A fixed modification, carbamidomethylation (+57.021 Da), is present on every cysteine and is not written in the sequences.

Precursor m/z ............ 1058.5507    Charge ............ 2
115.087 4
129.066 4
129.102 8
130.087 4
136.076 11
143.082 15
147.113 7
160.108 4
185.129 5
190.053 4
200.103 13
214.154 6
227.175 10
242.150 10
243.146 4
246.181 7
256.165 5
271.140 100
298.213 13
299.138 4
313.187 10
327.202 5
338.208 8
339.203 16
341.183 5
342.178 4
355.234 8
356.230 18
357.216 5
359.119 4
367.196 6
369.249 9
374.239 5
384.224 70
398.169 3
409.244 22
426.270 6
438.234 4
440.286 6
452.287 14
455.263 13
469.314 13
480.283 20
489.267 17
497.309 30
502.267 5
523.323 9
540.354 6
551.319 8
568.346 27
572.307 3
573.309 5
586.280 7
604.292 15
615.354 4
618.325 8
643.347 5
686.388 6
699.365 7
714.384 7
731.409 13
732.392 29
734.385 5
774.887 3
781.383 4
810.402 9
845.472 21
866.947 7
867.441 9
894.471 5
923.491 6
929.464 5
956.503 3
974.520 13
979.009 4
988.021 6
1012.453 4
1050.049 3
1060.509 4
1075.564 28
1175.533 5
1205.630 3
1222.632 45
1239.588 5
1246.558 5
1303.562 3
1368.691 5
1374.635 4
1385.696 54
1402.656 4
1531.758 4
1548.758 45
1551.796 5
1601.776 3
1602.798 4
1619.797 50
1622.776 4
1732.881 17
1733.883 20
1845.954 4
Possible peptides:
1. AAQLLAYYFTELKDDQVK (0.99)
PTMs: none | Calculated mass: 2115.0888 Da | Mass error: -0.9 ppm | Explained intensity: 78% | Cleavages seen: 16 of 17 | Source protein: Hexokinase-1 (HK1, P19367) | Organism: Homo sapiens | Precursor neutral mass: 2115.087 Da
Peak assignments:
m/z 115.087: a(2)
m/z 129.102: y(1)-H2O
m/z 130.087: y(1)-NH3
m/z 136.076: imm(Y)
m/z 143.082: b(2)
m/z 147.113: y(1)
m/z 185.129: LA internal
m/z 200.103: AQ internal
m/z 214.154: QL-CO internal
m/z 227.175: LL internal
m/z 242.150: QL internal
m/z 243.146: a(3)
m/z 246.181: y(2)
m/z 271.140: b(3)
m/z 298.213: LLA internal
m/z 313.187: AQL internal
m/z 355.234: QLL internal
m/z 356.230: y(3)-H2O
m/z 357.216: y(3)-NH3
m/z 359.119: DDQ internal
m/z 367.196: b(4)-NH3
m/z 374.239: y(3)
m/z 384.224: b(4)
m/z 398.169: AYY internal
m/z 426.270: AQLL internal
m/z 469.314: a(5)
m/z 480.283: b(5)-NH3
m/z 489.267: y(4)
m/z 497.309: b(5)
m/z 540.354: a(6)
m/z 551.319: b(6)-NH3
m/z 568.346: b(6)
m/z 586.280: y(5)-H2O
m/z 604.292: y(5)
m/z 714.384: b(7)-NH3
m/z 731.409: b(7)
m/z 732.392: y(6)
m/z 774.887: y(12) 2+
m/z 810.402: y(13) 2+
m/z 845.472: y(7)
m/z 866.947: y(14) 2+
m/z 867.441: y(14) 2+ isotope
m/z 894.471: b(8)
m/z 923.491: y(15) 2+
m/z 956.503: y(8)-H2O
m/z 974.520: y(8)
m/z 979.009: y(16)-NH3 2+
m/z 1075.564: y(9)
m/z 1222.632: y(10)
m/z 1385.696: y(11)
m/z 1548.758: y(12)
m/z 1601.776: y(13)-H2O
m/z 1619.797: y(13)
m/z 1732.881: y(14)
m/z 1733.883: y(14) isotope
m/z 1845.954: y(15)

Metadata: Sample from Homo sapiens. For these spectra the fragmentation method was HCD.